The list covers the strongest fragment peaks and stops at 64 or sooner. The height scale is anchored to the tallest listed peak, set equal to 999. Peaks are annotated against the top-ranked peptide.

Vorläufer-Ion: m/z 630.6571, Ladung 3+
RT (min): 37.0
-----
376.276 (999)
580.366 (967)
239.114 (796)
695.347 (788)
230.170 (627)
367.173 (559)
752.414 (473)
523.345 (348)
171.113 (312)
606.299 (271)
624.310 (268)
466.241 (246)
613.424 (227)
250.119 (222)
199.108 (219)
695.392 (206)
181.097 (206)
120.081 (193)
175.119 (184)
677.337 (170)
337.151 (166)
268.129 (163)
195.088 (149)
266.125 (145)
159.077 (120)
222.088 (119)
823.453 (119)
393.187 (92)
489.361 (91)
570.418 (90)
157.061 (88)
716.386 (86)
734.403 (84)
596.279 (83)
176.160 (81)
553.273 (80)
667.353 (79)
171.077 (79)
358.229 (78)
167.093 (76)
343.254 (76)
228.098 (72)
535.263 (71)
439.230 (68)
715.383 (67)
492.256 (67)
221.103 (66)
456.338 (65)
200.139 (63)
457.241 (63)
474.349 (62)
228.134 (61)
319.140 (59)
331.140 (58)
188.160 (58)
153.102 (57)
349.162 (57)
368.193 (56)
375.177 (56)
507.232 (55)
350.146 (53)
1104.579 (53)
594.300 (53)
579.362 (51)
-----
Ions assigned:
| m/z | ion |
|---|---|
| 376.276 | y1 |
| 523.345 | y2 |
| 580.366 | y3 |
| 695.392 | y4 |
| 752.414 | y5 |
| 823.453 | y6 |
| 239.114 | b2 |
| 367.173 | b3 |
| 466.241 | b4 |
| 553.273 | b5 |
| 624.310 | b6 |
| 695.347 | b7 |
| 734.403 | y5-18 |
| 221.103 | b2-18 |
| 349.162 | b3-18 |
| 350.146 | b3-17 |
| 535.263 | b5-18 |
| 606.299 | b6-18 |
| 677.337 | b7-18 |
| 667.353 | a7 |
| 159.077 | int. SA |
| 171.113 | int. PT-28 |
| 181.097 | int. PT-18 |
| 199.108 | int. PT |
| 200.139 | int. QV-28 |
| 228.134 | int. QV |
| 266.125 | int. HQ |
| 120.081 | imm(F) |
| 230.170 | tag ion |
Assignment: THQVSAAPTSSAGDGFK[TMT6plex]
How sure: 0.99
Chemical formula: C78[13C]4H129N22[15N]O28
Monoisotopic mass: 1888.9482 Da
Error: +0.7 ppm
Explained intensity: 73%
Backbone bonds with an ion: 12 of 16
Protein: Sterol carrier protein 2 (Scp2, P32020)
Measured neutral mass: 1888.949 Da
Residues the ladder does not order: T1-H2, P8-S11

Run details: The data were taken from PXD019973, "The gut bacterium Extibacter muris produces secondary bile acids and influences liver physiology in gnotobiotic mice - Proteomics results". Biological source: Mus musculus. The sample: material: liver. The proteins were cleaved with trypsin. The instrument used was Q Exactive HF.